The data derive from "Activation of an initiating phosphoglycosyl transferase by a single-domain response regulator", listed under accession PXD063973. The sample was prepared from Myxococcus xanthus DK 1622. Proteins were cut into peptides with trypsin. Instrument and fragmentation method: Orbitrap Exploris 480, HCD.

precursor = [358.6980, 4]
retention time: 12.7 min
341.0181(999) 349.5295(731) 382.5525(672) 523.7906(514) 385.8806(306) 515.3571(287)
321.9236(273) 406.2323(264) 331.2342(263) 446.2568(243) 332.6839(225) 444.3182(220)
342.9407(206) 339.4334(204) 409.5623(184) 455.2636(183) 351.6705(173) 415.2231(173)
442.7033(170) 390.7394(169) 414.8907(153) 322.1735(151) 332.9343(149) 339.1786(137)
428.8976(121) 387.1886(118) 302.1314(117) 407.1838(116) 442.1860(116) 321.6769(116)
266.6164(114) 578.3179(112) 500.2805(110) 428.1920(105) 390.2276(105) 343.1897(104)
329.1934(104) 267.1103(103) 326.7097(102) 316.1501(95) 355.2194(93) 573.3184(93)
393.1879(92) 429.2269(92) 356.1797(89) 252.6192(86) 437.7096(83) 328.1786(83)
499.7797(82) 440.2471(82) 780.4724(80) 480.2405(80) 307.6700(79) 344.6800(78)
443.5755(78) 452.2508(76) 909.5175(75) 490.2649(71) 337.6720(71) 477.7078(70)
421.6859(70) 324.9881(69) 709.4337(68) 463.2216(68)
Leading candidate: NTAVHEAGHALLAK (confidence 0.99)
PTMs: none | Formula: C62H102N20O19 | Matched intensity: 39% | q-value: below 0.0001 | Protein: ATP-dependent zinc metalloprotease FtsH (ftsH, Q1D491) | Protein positions: 413-426 | Measured neutral mass: 1430.763 Da | Order taken from the database: N1-T2, L12-A13
Ions assigned:
331.2342	y3
444.3182	y4
515.3571	y5
326.7097	y6(2+)
709.4337	y7
355.2194	y7(2+)
780.4724	y8
390.7394	y8(2+)
909.5175	y9
455.2636	y9(2+)
523.7906	y10(2+)
349.5295	y10(3+)
573.3184	y11(2+)
382.5525	y11(3+)
406.2323	y12(3+)
429.2269	b13(3+)
446.2568	y9-H2O(2+)